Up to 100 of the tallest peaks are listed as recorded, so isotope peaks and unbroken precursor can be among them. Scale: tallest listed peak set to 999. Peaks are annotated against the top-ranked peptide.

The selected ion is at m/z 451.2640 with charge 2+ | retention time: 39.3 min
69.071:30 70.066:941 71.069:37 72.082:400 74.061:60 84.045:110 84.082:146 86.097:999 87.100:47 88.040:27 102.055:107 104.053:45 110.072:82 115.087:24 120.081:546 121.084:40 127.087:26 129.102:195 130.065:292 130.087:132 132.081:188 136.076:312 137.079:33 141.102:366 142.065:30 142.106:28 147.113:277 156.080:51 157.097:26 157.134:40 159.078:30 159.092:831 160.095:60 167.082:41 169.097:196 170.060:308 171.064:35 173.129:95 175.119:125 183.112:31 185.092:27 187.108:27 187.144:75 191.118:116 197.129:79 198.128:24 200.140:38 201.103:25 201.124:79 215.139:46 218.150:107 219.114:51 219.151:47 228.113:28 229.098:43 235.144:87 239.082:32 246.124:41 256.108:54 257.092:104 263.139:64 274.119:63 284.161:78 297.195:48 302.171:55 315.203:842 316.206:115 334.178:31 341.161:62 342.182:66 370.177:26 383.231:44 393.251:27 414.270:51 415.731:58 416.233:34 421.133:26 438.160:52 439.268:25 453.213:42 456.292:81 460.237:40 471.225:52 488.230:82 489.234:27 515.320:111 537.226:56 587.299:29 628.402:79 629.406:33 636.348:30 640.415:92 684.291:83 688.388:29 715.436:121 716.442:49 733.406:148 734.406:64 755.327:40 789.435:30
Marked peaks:
147.113 → y1 +K
218.150 → y2 +A
315.203 → y3 +P
414.270 → y4 +V
515.320 → y5 +T
628.402 → y6 +I
715.436 → y7 +S
274.119 → b2 +WS
129.102 → y1-18
130.087 → y1-17
200.140 → y2-18
201.124 → y2-17
297.195 → y3-18
256.108 → b2-18
246.124 → a2
141.102 → int PA-28
169.097 → int PA
187.144 → int IT-28
197.129 → int VP
215.139 → int IT
284.161 → int SIT-18
302.171 → int SIT
70.066 → immonium P
72.082 → immonium V
74.061 → immonium T
84.082 → immonium K-17
86.097 → immonium L/I
159.092 → immonium W
71.069 → immonium P 13C
87.100 → immonium L/I 13C
142.106 → int PA-28 13C
160.095 → immonium W 13C
316.206 → y3 13C
629.406 → y6 13C
716.442 → y7 13C
Peptide: WSITVPAK
Probability: 99%
Elemental formula: C43H68N10O11
Theoretical neutral mass: 900.5069 Da
Precursor mass error: +7.3 ppm
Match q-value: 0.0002
Order taken from the database: none

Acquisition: The runs appear to be proteomic (1 µg total) injections of what may be sand samples, possibly extracted with acetic acid. They fall into two groups (e1 and e2) with three runs each. Protease: trypsin. Which fragmentation method? HCD.